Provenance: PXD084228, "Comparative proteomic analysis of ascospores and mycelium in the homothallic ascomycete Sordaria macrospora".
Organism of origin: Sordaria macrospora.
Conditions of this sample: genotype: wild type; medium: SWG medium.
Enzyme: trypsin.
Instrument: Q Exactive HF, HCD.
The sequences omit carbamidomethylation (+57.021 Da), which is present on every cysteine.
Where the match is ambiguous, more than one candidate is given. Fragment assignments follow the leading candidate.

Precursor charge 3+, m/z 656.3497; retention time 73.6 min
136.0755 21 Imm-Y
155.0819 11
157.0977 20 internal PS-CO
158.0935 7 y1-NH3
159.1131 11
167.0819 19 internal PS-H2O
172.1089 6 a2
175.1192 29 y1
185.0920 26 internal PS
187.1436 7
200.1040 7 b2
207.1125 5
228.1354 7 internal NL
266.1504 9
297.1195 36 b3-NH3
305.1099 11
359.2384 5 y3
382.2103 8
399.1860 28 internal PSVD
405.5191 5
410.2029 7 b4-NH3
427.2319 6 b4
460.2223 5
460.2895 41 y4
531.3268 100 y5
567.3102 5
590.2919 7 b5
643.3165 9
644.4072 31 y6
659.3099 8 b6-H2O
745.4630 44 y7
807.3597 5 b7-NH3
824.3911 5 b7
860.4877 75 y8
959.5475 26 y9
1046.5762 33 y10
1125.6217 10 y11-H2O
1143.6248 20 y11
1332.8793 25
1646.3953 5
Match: QANLYSFPSVDTLATALR 99%
Modifications: none
Formula: C88H139N23O28
Calculated mass: 1966.0160 Da
Precursor mass error: +5.7 ppm
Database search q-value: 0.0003
Source protein: 6-phosphogluconolactonase (SMACR_00174, A0A8S8ZIU3)
Taxon: Sordaria macrospora